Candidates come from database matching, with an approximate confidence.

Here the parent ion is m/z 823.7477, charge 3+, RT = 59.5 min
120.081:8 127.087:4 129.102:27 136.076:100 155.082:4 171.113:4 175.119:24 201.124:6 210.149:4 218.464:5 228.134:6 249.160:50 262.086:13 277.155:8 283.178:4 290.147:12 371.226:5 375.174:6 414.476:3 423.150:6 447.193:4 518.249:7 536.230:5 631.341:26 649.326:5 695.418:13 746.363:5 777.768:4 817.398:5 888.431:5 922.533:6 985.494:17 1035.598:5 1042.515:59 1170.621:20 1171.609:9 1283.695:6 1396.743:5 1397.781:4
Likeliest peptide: YLGGM[Oxidation]LSGYDLLKGPAADLVEDR, 0.99
Precursor error: -1.8 ppm
Share of listed intensity explained: 77%
Bond coverage: 12 of 22
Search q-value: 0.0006
Protein: Probable mannosyl-oligosaccharide alpha-1,2-mannosidase 1B (mns1B, Q4WRZ5)
Position in protein: 119-141
Neutral mass: 2468.221 Da
Residues the ladder does not order: Y1-L2, G3-L11, V20-E21
Peaks accounted for:
127.087 internal GP-CO
136.076 immonium Y
155.082 internal GP
171.113 internal LG
175.119 y1
201.124 internal LS
228.134 internal LGG
249.160 a2
262.086 internal GGM[Oxidation]
277.155 b2
283.178 internal KGP
290.147 y2
423.150 internal SGYD
518.249 y4
631.341 y5
746.363 y6
817.398 y7
888.431 y8
985.494 y9
1042.515 y10
1170.621 y11
1283.695 y12

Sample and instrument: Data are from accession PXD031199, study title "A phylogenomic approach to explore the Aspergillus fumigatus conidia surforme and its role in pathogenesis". Proteins were digested with trypsin. The instrument used was Q Exactive HF.